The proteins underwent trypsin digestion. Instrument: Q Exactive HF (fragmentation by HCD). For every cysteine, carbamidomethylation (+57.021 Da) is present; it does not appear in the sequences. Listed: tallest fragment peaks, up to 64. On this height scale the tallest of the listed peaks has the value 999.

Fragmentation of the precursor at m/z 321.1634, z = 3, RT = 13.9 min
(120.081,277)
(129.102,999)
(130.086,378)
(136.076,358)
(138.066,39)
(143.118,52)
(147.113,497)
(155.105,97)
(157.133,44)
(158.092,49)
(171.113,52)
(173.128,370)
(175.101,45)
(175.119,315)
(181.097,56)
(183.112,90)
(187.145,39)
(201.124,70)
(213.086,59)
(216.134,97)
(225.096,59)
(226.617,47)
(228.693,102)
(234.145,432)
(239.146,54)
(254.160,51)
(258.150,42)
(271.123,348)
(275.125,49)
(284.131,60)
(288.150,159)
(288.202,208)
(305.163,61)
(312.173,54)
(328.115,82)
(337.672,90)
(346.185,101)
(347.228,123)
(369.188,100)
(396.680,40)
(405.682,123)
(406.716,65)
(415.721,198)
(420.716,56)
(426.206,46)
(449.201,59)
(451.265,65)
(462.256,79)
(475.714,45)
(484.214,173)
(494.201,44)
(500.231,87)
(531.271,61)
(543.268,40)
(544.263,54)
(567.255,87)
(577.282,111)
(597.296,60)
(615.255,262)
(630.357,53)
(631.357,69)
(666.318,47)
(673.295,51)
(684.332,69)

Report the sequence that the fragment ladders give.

Precursor at m/z 321.1634 and 3+, hence neutral mass 960.468 Da.

y ladder, starting at 19.018 for water plus a proton, read from the C-terminus:
y1 147.113: +128.095 = K
y2 234.145: +87.032 = S
y3 347.228: +113.083 = L/I
y4 462.256: +115.028 = D
y5 577.282: +115.026 = D
From the end of the y ladder to the whole peptide (MH+): 384.19 = an unassigned stretch

Beginning at a proton (1.007), read the b ions from the N-terminus:
b2 288.150: +287.143 = a gap that could be M + R, or T + W
b4 500.231: +212.081 = a gap that could be D + P
b5 615.255: +115.024 = D
The whole peptide (MH+ - H2O) lies 328.21 above the last b ion, matching an unassigned stretch

Joining the ladders at b 288.150 and y 577.282: 97.05 = P

These singly charged ions give only part of the sequence: {287.143}PDDLSK. Each L may be isoleucine.

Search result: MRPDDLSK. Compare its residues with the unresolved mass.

287.143: MR, 287.142 by calculation
Whole peptide: calculated 960.470 Da, measured 960.468.

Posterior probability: 99%
Fragment ions: y1-H2O = 129.102; y1 = 147.113; y2 = 234.145; y1-NH3 = 130.086; b2-NH3 = 271.123; b5 = 615.255; y7++ = 415.721; int(RPDD) = 484.214; b2 = 288.150; y3 = 347.228; y5 = 577.282; int(RPD) = 369.188; y2-H2O = 216.134; y6++ = 337.672; b4 = 500.231; int(PDD) = 328.115; y4 = 462.256; y7-H2O++ = 406.716